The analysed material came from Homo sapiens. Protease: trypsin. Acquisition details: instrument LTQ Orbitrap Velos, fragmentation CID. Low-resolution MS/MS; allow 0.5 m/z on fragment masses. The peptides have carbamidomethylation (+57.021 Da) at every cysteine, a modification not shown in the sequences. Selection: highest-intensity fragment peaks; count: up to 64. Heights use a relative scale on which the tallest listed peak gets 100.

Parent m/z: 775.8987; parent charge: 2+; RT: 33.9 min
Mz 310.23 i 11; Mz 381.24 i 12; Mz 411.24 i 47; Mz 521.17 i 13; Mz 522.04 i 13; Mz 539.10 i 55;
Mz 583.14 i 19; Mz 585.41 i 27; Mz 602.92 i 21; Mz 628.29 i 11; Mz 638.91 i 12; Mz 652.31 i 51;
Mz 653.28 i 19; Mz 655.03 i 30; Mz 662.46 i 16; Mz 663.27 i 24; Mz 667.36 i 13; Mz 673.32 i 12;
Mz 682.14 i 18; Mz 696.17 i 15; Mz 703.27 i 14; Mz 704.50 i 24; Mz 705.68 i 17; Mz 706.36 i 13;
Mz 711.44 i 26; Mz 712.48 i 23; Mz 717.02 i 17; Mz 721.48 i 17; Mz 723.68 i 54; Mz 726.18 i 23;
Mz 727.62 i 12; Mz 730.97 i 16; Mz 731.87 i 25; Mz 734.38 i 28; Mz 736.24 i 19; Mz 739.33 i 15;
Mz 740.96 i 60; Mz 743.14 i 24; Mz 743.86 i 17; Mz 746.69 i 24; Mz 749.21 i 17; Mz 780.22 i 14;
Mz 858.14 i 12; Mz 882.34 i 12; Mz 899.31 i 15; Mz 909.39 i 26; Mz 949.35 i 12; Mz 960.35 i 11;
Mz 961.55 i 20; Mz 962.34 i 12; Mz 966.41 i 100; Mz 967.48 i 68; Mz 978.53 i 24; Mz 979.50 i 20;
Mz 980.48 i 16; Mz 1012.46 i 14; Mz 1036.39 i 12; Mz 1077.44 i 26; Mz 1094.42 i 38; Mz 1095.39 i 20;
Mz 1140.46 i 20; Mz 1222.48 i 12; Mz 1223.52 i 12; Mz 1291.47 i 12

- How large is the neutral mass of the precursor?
  In daltons, 1549.783, from (m/z − 1.00728) × 2.

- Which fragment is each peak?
  y2: 310.23
y3: 411.24
y4-H2O: 521.17
y4: 539.10
y5: 652.31
y5 isotope: 653.28
y11^2+: 655.03
y6: 780.22
b9-NH3: 882.34
b9: 899.31
y7: 909.39
y8-NH3: 949.35
y8: 966.41
y8 isotope: 967.48
b10: 1012.46
y9-NH3: 1077.44
y9: 1094.42
y9 isotope: 1095.39
b11: 1140.46
y10: 1222.48
b12-H2O: 1223.52

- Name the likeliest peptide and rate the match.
  AAVSQQGEQLQTER(+6.02) (confidence 99%)

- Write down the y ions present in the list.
  y2, y3, y4, y5, y6, y7, y8, y9, y10 and y11.

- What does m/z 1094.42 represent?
  m/z 1094.42 is y9: the last 9 residues (QGEQLQTER), charge 1+.

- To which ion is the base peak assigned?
  The ion y8 accounts for m/z 966.41: the last 8 residues (GEQLQTER), charge 1+.